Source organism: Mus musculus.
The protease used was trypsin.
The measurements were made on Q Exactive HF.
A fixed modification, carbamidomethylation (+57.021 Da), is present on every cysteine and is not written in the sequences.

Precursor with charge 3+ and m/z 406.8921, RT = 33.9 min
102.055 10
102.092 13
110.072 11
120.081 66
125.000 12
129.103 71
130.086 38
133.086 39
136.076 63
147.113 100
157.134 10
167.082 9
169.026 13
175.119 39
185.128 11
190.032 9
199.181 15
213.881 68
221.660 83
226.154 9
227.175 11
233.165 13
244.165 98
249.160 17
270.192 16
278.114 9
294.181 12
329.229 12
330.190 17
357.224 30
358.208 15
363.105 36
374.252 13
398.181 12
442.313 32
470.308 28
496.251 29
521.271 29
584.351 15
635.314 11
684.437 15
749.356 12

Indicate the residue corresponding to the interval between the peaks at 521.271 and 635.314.
With a residue mass of 114.043, asparagine (N) matches the gap of 114.043.

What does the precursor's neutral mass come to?
The neutral mass is 1217.654 Da, from (m/z − 1.00728) × 3.

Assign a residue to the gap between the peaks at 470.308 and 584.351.
Spacing 114.043 -> asparagine (N), residue mass 114.043.

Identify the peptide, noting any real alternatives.
1. LRSINNYNPK	99%

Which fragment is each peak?
147.113,y1
244.165,y2
358.208,y3
521.271,y4
635.314,y5
749.356,y6
270.192,b2
357.224,b3
470.308,b4
584.351,b5
129.103,y1-H2O
130.086,y1-NH3
226.154,y2-H2O
329.229,a3
442.313,a4
278.114,int NY
136.076,imm(Y)

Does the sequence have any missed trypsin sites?
The peptide has 1, after R2.

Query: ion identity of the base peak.
m/z 147.113 is identified as y1, representing the last residue (K), charge 1+.

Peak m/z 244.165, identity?
The signal at m/z 244.165 corresponds to y2, namely the last 2 residues (PK), charge 1+.